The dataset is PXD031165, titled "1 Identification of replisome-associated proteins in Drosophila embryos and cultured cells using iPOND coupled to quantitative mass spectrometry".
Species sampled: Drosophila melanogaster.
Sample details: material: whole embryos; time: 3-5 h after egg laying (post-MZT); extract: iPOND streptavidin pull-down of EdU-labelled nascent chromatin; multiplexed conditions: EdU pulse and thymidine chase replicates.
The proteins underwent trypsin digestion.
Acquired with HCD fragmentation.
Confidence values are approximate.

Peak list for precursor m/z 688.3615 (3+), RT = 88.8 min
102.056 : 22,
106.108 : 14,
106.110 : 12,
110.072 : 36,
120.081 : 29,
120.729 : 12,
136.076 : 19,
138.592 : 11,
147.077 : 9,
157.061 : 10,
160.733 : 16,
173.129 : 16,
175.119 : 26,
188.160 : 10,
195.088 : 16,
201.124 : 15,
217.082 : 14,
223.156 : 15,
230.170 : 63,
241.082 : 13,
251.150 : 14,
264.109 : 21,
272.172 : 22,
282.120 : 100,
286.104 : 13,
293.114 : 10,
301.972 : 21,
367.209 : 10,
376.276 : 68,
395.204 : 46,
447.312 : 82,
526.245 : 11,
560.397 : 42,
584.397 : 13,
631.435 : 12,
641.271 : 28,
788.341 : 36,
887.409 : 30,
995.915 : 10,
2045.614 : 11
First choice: SGHIMDFVISSEEAIAK[TMT6plex] (very strong, 99%)
Modified residues: a TMT 6/10/11-plex tag on K17
Cleavages seen: 10 of 16
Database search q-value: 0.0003
Stretches of unproven order: S1-H3, I9-E13
Peak annotations: 102.056 imm(E), 110.072 imm(H), 120.081 imm(F), 173.129 internal IS-CO, 195.088 internal GH, 201.124 internal IS, 217.082 internal SE, 223.156 internal HI-CO, 230.170 cleaved tag, 251.150 internal HI, 264.109 b3-H2O, 282.120 b3, 367.209 a4, 376.276 y1, 395.204 b4, 447.312 y2, 526.245 b5, 560.397 y3, 631.435 y4, 641.271 b6, 788.341 b7, 887.409 b8